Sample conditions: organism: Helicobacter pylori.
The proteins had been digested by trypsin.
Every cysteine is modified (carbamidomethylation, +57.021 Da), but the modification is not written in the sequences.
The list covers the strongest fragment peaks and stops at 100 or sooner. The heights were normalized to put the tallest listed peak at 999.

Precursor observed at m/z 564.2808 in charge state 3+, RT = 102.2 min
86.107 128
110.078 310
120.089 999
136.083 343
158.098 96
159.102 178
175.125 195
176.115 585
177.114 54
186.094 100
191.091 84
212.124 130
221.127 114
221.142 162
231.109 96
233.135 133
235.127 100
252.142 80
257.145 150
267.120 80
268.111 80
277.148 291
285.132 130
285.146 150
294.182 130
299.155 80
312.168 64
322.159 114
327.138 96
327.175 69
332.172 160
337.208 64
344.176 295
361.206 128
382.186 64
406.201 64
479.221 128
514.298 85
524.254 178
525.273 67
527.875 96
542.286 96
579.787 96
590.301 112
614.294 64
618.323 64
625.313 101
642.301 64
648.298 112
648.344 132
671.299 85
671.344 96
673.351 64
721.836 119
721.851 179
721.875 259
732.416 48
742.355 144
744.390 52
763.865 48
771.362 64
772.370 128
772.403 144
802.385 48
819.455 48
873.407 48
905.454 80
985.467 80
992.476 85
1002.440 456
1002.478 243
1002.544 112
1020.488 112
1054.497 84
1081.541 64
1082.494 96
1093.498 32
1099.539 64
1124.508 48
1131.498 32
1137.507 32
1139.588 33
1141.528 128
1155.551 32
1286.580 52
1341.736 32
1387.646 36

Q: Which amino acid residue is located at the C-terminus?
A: Arginine (R).

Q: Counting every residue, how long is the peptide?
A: Length: 12 residues.

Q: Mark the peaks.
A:
| m/z | ion |
|---|---|
| 158.098 | y1-NH3 |
| 175.125 | y1 |
| 221.127 | a2 |
| 231.109 | b2-H2O |
| 267.120 | b4²⁺ |
| 344.176 | y2-NH3 |
| 361.206 | y2 |
| 479.221 | internal-PYAF |
| 524.254 | y3 |
| 579.787 | y8²⁺ |
| 648.344 | y9²⁺ |
| 671.344 | y4 |
| 721.851 | y10²⁺ |
| 742.355 | y5 |
| 763.865 | y11-NH3²⁺ |
| 772.370 | y11²⁺ |
| 905.454 | y6 |
| 985.467 | y7-NH3 |
| 1002.478 | y7 |
| 1020.488 | b8 |
| 1141.528 | y8-NH3 |

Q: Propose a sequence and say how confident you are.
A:
1. FTFHRPYAFYWR [very strong, 99%]

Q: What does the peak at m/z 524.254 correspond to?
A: The ion y3 gives the peak at m/z 524.254; it corresponds to the last 3 residues (YWR), charge 1+.

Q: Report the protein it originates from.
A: Membrane protein (AA977_00640, A0A1A9HD95, Helicobacter pylori), residues 271 to 282 (other genes whose proteins hold it: 25).

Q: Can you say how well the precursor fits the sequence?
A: Theory gives m/z 564.2808; the error is then +0.1 ppm.

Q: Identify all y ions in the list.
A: y1, y2, y3, y4, y5, y6, y7, y8, y9, y10 and y11.